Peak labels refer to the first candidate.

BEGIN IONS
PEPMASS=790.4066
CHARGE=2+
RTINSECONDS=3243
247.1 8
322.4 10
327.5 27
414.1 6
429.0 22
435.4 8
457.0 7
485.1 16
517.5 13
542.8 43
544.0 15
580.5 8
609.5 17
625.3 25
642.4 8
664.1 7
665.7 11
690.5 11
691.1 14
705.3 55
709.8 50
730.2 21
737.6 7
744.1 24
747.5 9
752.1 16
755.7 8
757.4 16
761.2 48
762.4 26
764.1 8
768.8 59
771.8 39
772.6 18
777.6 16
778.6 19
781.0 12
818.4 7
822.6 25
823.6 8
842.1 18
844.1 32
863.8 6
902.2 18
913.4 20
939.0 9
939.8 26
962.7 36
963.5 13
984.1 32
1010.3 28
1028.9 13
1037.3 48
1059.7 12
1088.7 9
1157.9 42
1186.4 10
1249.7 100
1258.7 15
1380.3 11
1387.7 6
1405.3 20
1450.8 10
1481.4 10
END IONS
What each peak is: b5 542.8, y10++ 625.3, precursor-H2O++ 781.0, y8 1037.3, y10 1249.7, y11 1380.3, b12 1405.3
Peptide: AQMPDTLLQM[+15.9949]LFR
Assignment confidence: very high, 98%
PTMs: oxidation on M10 | Elemental formula: C69H114N18O20S2 | Explained intensity: 20% | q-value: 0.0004 | From protein: Pyruvate carboxylase (C8U37_10548, A0A2T5IMW3) | Position in protein: 598-610 | Organism: Trichococcus patagoniensis | Order not shown by the fragments: A1-Q2, P4-D5, T6-F12

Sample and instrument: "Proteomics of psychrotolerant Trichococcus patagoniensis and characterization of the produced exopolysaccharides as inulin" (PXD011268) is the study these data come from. The material is from Trichococcus patagoniensis. Sample details: strain: DSM 18806T; material: cells; treatment: growth at 30 °C; extract: French press lysate, in-gel tryptic digest; fraction: gel slice a. Proteolysis was carried out with trypsin. Instrument: LTQ Orbitrap (fragmentation by CID). Fragments were measured at unit resolution, so match them within 0.5 m/z.